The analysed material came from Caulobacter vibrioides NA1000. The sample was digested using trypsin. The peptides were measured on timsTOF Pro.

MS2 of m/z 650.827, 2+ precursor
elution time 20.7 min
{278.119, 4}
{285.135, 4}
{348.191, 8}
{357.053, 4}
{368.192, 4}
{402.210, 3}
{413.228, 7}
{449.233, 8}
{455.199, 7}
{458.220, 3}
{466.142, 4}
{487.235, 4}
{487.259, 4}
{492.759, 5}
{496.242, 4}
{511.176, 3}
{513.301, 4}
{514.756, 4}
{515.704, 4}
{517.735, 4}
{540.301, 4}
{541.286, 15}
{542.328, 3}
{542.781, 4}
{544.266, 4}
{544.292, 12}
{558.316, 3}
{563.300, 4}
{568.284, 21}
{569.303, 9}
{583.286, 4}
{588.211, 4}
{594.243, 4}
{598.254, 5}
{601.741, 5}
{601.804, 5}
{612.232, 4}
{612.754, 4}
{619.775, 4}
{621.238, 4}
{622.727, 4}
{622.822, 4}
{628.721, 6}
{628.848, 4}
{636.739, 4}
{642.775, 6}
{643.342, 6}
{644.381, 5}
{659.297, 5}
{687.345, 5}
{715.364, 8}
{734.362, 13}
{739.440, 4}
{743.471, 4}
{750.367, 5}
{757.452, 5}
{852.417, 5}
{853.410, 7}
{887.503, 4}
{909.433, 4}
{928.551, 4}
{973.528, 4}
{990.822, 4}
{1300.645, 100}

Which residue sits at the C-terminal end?
K, lysine.

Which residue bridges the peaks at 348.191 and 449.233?
Gap 101.042: threonine (T), residue mass 101.048.

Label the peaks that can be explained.
348.191 -> y3; 449.233 -> y4; 569.303 -> y10²⁺; 455.199 -> b4; 568.284 -> b5; 715.364 -> b6; 852.417 -> b7; 285.135 -> y5-NH3²⁺; 1300.645 -> precursor

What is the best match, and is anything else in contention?
YGPHIFHTNSK
Reliability: 99%